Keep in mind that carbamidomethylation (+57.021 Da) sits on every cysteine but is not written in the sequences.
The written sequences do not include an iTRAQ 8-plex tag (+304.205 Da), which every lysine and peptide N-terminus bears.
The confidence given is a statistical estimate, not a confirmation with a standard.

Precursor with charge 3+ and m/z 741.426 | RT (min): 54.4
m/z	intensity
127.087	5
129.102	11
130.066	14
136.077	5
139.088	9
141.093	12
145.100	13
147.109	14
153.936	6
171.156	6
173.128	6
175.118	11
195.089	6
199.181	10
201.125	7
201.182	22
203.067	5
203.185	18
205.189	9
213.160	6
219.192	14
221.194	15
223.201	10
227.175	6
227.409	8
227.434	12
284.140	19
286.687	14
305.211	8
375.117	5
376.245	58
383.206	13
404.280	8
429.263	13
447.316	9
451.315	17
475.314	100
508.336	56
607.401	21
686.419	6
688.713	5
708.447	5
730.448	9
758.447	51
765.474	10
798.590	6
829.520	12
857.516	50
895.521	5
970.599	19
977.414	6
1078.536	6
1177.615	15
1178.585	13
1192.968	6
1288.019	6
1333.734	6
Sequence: AVPWVILSDGDGTVGK
Est. probability: 0.99
Modified residues: only the fixed ones | Molecular formula: C87[13C]14H164N24[15N]2O29 | Theoretical neutral mass: 2221.2568 Da | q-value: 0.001 | Precursor neutral mass: 2221.256 Da | Order taken from the database: P3-W4, L7-D11
Assignments: 199.18 = internal IL-CO | 203.07 = internal SD | 213.16 = internal VI | 227.18 = internal IL | 284.14 = internal PW | 305.21 = whole tag | 376.25 = b1 | 383.21 = internal VPW | 447.32 = a2 | 451.32 = y1 | 475.31 = b2 | 508.34 = y2 | 607.40 = y3 | 708.45 = y4 | 730.45 = a4 | 758.45 = b4 | 765.47 = y5 | 829.52 = a5 | 857.52 = b5 | 970.60 = b6

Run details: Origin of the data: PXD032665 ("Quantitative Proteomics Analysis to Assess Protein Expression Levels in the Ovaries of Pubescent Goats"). Material from Capra hircus was analysed. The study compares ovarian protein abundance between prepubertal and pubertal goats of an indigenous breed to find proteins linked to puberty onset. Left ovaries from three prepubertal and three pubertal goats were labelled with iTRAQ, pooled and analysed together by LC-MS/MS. Experimental condition: strain: Anhui white goat; material: ovary; itraq mix: prepubertal and pubertal ovaries. The digest was prepared with trypsin. These spectra were measured on Q Exactive HF.